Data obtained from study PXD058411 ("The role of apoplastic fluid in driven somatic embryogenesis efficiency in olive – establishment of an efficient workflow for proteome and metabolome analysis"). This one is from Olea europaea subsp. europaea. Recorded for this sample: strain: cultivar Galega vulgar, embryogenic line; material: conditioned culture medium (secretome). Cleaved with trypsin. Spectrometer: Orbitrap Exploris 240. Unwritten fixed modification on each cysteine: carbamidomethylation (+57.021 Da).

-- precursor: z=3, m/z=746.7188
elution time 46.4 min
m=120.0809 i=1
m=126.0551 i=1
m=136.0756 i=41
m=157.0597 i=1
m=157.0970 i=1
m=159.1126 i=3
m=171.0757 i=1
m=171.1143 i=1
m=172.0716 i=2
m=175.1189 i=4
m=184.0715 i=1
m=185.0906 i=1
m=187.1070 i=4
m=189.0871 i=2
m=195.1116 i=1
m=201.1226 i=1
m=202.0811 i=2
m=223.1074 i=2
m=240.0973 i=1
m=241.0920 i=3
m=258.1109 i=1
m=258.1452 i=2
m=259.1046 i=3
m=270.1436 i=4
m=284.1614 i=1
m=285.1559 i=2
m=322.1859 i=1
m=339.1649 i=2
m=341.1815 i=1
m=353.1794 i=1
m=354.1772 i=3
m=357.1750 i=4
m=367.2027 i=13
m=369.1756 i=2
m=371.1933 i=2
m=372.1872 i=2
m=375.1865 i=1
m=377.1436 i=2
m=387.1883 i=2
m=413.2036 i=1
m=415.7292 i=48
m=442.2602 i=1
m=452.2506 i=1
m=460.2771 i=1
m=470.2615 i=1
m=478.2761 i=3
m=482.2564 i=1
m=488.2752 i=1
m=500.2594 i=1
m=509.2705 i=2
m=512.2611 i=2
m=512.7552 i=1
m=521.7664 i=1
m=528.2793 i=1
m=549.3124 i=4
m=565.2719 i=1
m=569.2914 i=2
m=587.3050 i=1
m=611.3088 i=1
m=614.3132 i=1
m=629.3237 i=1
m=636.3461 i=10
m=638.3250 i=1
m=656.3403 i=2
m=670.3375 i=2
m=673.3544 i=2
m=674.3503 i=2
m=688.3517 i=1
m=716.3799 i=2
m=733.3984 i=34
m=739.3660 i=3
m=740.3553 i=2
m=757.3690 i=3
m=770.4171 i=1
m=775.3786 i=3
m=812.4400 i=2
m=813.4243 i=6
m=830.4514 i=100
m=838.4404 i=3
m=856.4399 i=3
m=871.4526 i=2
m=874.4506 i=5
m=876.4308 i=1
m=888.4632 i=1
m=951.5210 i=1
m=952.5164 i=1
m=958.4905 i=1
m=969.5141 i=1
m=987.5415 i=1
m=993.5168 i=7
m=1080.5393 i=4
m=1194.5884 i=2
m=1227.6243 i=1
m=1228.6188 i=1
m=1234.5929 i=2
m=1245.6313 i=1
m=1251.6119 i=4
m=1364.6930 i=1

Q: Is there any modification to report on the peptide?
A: None.

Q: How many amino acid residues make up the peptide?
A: Its length is 22 residues.

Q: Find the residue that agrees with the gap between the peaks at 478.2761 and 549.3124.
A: The peaks are 71.0363 apart, matching alanine (A) with residue mass 71.0371.

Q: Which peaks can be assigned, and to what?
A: 120.0809 imm. F, 136.0756 imm. Y, 157.0970 internal GV, 159.1126 a2, 171.0757 internal ST-18, 171.1143 internal LG, 172.0716 internal GN, 175.1189 y1, 184.0715 internal NS-18, 185.0906 internal PS, 187.1070 b2, 189.0871 internal ST, 195.1116 internal PP, 201.1226 internal SI, 202.0811 internal NS, 241.0920 internal GNS-18, 258.1452 internal TGV, 259.1046 internal GNS, 270.1436 b3-18, 285.1559 internal LGN, 322.1859 y2, 353.1794 internal PPSA, 357.1750 b4-18, 367.2027 y7^2, 372.1872 internal LGNS, 375.1865 b4, 387.1883 internal ETGV, 415.7292 y8^2, 460.2771 a5, 470.2615 b5-18, 478.2761 y4, 488.2752 b5, 509.2705 internal PPSAGV, 549.3124 y5, 636.3461 y6, 733.3984 y7, 757.3690 b8-18, 775.3786 b8, 812.4400 y8-18, 813.4243 y8-17, 830.4514 y8, 856.4399 b9-18, 874.4506 b9, 987.5415 b10, 993.5168 y9, 1080.5393 y10, 1194.5884 y11, 1227.6243 b13-18, 1228.6188 b13-18 M+1, 1234.5929 y12-17, 1245.6313 b13, 1251.6119 y12, 1364.6930 y13

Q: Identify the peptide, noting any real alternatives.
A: VSTSIETGVLGNSYPPSAGVFR
Assignment confidence: confident, 99%

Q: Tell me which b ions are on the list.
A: b2, b4, b5, b8, b9, b10 and b13.